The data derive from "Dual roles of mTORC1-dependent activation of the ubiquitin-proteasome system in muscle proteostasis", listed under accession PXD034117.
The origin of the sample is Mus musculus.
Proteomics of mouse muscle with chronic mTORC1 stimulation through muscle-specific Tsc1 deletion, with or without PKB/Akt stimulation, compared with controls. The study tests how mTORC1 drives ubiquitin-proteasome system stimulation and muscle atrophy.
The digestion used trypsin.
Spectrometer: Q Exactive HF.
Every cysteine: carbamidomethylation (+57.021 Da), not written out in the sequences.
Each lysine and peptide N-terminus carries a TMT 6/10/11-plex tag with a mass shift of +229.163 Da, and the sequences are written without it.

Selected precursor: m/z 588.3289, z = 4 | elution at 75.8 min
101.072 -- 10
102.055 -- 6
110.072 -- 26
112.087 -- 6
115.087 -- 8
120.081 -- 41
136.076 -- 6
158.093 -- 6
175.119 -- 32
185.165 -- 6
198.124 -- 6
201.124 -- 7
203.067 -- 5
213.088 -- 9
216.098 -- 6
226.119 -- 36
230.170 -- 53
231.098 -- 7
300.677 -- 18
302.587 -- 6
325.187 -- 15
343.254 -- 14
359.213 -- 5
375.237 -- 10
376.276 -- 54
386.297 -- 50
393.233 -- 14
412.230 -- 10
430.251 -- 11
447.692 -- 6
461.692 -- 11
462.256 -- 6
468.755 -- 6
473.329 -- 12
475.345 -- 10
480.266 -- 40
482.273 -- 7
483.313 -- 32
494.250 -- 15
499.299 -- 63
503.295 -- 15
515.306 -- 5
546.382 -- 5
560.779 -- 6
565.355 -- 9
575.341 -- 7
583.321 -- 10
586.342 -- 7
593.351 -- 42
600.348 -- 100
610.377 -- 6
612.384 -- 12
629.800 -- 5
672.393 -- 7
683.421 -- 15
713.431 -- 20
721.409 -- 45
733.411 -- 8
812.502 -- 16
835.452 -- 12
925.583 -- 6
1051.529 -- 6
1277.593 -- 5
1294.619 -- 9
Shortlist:
1. YSIQNTDSSSLLVIPQVTR (confidence 99%)
Modified residues: only the fixed ones; Elemental formula: C100[13C]4H173N26[15N]O34; Calculated mass: 2349.2743 Da; Intensity explained: 54%; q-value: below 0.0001; Taxon: Mus musculus; Precursor neutral mass: 2349.286 Da
Fragment annotation:
immonium Q	101.072
immonium R-17	112.087
immonium Y	136.076
y1-17	158.093
y1	175.119
int PQ-28	198.124
int SI	201.124
int DS	203.067
int NT	216.098
int PQ	226.119
cleaved tag	230.170
y5^2	300.677
int PQV	325.187
y3	375.237
b1	393.233
b2-18	462.256
b2	480.266
y4	503.295
a3	565.355
b3-18	575.341
y5-17	583.321
b3	593.351
y5	600.348
y6	713.431
b4	721.409
y7	812.502
b5	835.452
y8	925.583
b7	1051.529
b10-18	1294.619